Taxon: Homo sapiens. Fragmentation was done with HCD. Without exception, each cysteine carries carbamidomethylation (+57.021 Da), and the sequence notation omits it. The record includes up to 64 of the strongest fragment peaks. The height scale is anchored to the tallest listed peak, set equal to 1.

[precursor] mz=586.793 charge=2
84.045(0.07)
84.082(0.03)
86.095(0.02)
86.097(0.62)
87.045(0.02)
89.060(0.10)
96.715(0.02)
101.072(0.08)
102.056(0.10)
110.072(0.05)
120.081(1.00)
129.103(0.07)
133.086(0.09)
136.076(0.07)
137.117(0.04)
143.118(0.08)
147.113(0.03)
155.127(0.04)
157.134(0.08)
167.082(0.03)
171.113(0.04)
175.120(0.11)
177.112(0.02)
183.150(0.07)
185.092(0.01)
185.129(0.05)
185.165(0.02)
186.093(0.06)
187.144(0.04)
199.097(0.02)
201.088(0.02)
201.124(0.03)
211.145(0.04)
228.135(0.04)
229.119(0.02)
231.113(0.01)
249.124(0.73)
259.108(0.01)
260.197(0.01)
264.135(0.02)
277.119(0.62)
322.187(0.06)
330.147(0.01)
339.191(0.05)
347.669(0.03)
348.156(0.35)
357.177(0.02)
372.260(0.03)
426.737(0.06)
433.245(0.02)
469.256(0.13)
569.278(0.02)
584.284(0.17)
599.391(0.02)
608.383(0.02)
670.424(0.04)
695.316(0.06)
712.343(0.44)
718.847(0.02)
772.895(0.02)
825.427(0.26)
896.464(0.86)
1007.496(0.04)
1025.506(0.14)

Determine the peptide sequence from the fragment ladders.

For precursor m/z 586.793 and charge 2+: neutral mass 1171.571 Da.

Starting from water plus a proton (19.018), the y series reads from the C-terminus:
y1 175.120: +156.102 = R
y2 322.187: +147.067 = F
y3 469.256: +147.069 = F
y4 584.284: +115.028 = D
y5 712.343: +128.059 = Q
y6 825.427: +113.084 = L/I
y7 896.464: +71.037 = A
y8 1025.506: +129.042 = E
Between the last y ion and the whole peptide (MH+): 147.07 = F

From a start of one proton (1.007), the b ions read from the N-terminal end:
b2 277.119: +276.112 = maybe E + F; order not shown
b3 348.156: +71.037 = A

We match the spectrum to FEALQDFFR, calculated mass 1171.566 Da. Caveat: nothing in these steps tells L from I.

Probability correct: 99%
Assignments:
y1: 175.12
y2: 322.19
y3: 469.26
y4: 584.28
y5: 712.34
y6: 825.43
y7: 896.46
y8: 1025.51
b2: 277.12
b3: 348.16
y5-NH3: 695.32
y5-H2O^2: 347.67
y8-H2O: 1007.50
b2-H2O: 259.11
b3-H2O: 330.15
a2: 249.12
AL-CO internal: 157.13
AL internal: 185.13
EA internal: 201.09
LQD internal: 357.18
imm(E-H2O): 84.05
imm(L/I): 86.10
imm(Q): 101.07
imm(E): 102.06
imm(F): 120.08